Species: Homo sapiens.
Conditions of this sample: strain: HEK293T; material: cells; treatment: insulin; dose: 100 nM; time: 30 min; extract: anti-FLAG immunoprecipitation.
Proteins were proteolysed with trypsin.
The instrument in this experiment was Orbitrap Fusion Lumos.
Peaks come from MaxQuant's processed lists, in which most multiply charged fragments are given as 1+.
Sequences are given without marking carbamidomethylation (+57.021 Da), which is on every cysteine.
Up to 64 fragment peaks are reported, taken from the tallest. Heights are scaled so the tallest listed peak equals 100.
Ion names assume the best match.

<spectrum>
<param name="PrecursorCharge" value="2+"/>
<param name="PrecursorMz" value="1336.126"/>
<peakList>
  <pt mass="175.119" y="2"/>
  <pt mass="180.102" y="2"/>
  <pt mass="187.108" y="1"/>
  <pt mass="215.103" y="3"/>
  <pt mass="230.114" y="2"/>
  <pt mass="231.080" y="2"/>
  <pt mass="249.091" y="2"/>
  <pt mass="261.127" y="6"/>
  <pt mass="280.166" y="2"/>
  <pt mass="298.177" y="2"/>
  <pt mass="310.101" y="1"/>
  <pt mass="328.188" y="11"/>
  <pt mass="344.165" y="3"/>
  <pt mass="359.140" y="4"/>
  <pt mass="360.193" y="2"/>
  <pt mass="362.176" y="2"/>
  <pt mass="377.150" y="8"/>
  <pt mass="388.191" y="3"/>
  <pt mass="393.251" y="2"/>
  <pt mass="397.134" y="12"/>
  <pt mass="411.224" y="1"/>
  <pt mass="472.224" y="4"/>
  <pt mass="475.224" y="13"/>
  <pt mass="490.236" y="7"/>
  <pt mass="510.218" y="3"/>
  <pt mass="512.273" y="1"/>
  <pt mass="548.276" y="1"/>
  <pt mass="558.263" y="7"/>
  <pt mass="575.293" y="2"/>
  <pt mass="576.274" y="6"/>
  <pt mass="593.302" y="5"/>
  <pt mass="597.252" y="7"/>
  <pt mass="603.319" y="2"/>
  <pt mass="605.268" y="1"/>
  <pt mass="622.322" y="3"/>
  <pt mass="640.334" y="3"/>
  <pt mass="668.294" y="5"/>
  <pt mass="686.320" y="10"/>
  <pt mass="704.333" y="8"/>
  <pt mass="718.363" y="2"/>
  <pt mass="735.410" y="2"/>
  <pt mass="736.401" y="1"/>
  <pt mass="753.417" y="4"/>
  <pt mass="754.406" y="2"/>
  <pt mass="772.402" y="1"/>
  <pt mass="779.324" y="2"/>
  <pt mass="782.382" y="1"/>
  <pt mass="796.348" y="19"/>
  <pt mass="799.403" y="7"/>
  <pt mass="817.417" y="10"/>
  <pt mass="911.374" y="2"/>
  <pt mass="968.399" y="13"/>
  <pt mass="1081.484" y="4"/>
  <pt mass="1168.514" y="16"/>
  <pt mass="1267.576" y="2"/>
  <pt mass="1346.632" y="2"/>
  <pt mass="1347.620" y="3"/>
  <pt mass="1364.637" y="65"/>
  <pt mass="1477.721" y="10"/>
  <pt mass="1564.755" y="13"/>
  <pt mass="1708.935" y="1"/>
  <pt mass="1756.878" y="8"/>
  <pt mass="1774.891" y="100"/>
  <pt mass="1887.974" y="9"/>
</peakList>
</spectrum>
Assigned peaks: none made
First choice: no reliable match
Precursor neutral mass: 2670.237 Da